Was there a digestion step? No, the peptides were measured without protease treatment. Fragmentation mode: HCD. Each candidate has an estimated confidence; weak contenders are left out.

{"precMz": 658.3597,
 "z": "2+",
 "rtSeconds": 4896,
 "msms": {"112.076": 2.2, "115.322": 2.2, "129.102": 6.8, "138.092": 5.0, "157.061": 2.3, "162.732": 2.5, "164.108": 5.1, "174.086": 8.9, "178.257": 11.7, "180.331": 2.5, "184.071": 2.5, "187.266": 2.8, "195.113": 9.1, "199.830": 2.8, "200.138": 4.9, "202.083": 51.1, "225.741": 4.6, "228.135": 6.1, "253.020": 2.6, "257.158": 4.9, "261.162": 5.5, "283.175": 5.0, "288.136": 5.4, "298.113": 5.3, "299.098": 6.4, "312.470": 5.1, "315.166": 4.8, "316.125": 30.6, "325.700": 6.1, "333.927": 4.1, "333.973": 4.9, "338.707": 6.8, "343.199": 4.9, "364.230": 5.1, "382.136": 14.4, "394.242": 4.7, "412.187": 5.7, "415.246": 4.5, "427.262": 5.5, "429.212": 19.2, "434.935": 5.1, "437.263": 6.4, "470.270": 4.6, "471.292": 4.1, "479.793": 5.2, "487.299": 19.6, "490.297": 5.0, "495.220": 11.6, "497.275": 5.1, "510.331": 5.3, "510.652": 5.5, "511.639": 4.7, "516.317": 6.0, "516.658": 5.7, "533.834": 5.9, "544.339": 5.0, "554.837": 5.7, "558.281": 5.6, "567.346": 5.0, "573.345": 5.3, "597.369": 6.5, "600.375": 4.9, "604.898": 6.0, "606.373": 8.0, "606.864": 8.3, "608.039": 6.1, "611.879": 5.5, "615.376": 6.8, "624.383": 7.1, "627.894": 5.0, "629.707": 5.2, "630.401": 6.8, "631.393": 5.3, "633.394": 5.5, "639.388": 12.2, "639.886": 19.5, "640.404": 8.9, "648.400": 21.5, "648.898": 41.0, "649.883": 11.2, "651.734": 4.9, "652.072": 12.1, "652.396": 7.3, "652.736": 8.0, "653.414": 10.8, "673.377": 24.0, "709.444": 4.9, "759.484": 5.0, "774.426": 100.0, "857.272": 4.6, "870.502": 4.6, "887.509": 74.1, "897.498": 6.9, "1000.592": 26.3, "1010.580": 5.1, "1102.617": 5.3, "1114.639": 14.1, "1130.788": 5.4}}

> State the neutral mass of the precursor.
A neutral mass of 1314.705 Da follows from (m/z − 1.00728) × 2.

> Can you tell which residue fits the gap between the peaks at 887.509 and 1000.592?
The observed gap, 113.083, agrees with the residue mass of leucine or isoleucine (L/I), 113.084.

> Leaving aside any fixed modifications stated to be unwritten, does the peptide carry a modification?
The answer is no.

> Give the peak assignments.
487.299 is y4; 673.377 is y5; 774.426 is y6; 887.509 is y7; 1000.592 is y8; 1114.639 is y9; 202.083 is b2; 316.125 is b3; 429.212 is b4; 470.270 is y4-NH3; 184.071 is b2-H2O; 298.113 is b3-H2O; 299.098 is b3-NH3; 412.187 is b4-NH3; 174.086 is a2; 200.138 is internal NL-CO; 228.135 is internal NL; 288.136 is internal TW; 315.166 is internal SNL; 558.281 is internal TWNR

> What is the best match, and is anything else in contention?
NSNLITWNRVV 0.99

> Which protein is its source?
Pachytene checkpoint protein 2 homolog (TRIP13, Q15645), residues 165 to 175.

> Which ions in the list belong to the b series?
b2, b3 and b4.